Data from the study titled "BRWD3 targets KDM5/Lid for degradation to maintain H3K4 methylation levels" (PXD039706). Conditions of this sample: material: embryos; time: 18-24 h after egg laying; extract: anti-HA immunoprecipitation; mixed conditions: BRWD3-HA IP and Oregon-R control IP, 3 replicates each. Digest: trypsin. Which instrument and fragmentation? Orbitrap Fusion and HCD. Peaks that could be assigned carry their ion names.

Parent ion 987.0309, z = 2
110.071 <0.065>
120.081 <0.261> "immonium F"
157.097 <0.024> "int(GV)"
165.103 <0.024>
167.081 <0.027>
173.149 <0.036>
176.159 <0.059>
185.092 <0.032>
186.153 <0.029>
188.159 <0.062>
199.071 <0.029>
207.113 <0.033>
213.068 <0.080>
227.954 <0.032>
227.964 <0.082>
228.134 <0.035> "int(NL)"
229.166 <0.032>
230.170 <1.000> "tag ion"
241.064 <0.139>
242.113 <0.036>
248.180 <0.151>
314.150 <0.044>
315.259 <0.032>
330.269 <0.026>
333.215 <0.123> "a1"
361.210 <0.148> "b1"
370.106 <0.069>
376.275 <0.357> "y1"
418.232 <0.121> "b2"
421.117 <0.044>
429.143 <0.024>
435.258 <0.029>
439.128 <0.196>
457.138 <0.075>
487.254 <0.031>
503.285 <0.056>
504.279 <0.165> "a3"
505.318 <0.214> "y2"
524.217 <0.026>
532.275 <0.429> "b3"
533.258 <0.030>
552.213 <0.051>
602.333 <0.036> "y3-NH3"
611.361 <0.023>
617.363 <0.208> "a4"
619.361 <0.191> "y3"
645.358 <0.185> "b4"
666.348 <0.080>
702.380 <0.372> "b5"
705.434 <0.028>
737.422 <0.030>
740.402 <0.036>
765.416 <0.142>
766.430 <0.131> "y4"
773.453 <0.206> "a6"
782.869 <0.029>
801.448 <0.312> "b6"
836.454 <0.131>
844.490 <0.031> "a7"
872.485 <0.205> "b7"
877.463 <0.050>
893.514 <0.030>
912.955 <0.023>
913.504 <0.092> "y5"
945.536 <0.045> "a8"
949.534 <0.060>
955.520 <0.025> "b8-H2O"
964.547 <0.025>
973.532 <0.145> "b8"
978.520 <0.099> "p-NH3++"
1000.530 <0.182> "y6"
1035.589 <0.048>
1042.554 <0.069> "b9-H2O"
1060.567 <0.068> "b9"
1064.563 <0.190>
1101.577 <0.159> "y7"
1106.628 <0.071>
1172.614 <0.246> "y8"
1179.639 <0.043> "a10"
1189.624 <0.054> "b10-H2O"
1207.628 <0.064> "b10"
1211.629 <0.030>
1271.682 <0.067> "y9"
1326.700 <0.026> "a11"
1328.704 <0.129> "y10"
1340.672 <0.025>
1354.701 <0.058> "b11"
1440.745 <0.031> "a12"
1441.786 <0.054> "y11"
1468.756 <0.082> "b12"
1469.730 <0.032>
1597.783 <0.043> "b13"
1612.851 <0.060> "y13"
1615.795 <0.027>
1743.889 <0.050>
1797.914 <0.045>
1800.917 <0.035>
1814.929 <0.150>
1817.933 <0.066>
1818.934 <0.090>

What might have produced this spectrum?
(tmt)-MGNLGVATSFFNEK(tmt) [0.99]

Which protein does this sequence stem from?
ATP-dependent RNA helicase bel (bel, Q9VHP0), residues 653 to 666 (other genes whose proteins hold it: 1).

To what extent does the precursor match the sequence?
Calculated m/z: 987.0320; error: -1.1 ppm.

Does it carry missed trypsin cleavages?
Missed cleavages: none.

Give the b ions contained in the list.
b1, b2, b3, b4, b5, b6, b7, b8, b9, b10, b11, b12 and b13.